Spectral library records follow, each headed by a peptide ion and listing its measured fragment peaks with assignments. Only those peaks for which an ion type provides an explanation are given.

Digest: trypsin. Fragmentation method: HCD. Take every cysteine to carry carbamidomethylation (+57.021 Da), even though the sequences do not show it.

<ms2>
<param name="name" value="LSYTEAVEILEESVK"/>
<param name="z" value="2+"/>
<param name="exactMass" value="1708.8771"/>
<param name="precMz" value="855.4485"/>
<MZ>129.10 130.09 136.08 147.11 171.11 173.13 201.12 203.10 213.09 215.14 229.12 231.10 237.12 243.13 247.11 265.12 284.13 300.15 302.13 333.21 346.18 462.26 591.30 704.38 817.47 946.51 1045.58 1116.62</MZ>
<y>20 7 100 15 8 14 19 8 10 10 10 13 8 16 9 9 6 10 14 13 8 12 10 14 8 13 9 10</y>
<assignment>"y1-H2O" "y1-NH3" "Y immonium" "y1" "int. AV" "a2" "b2" "int. TE-CO" "int. TE-H2O" "int. EI-CO" "int. VE" "int. TE" "int. YT-CO" "int. EI" "int. YT-H2O" "int. YT" "int. TEA-H2O" "int. EAV" "int. TEA" "y3" "b3-H2O" "y4" "y5" "y6" "y7" "y8" "y9" "y10"</assignment>
</ms2>
Probability: 99%